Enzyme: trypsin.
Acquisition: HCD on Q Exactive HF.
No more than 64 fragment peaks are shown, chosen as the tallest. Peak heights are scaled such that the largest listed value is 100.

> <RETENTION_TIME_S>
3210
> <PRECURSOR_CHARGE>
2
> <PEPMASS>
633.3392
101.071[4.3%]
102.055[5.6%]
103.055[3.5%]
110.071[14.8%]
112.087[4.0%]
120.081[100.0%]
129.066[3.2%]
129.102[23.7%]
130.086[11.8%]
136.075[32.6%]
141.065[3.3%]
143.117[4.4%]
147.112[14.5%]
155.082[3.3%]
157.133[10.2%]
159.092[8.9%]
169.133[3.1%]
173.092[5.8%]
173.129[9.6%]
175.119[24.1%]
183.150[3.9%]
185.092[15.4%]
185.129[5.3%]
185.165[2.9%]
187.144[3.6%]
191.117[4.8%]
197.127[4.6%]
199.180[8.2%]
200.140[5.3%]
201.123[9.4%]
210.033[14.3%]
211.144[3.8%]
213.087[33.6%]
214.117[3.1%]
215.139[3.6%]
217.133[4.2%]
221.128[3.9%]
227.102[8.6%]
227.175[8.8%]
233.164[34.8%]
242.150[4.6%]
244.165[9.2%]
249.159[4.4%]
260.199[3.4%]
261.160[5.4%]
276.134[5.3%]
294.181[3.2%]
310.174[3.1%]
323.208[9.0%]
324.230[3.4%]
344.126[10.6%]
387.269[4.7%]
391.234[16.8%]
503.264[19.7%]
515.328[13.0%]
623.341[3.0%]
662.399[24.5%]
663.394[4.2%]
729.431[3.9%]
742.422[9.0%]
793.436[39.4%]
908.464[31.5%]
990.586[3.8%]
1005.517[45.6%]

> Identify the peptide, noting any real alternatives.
{"LFPDMFQLVR": "99%"}

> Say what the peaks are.
120.08 imm(F), 1005.52 y8, 793.44 y6, 233.16 a2, 213.09 internal-PD, 908.46 y7, 662.40 y5, 175.12 y1, 503.26 y8 2+, 185.09 internal-PD-CO, 515.33 y4, 344.13 internal-PDM, 261.16 b2, 276.13 internal-FQ, 387.27 y3, 242.15 internal-QL, 101.07 imm(Q), 112.09 imm(R-NH3)

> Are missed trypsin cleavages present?
Zero.

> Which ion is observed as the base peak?
That's imm(F) at m/z 120.081, in other words the immonium ion of phenylalanine.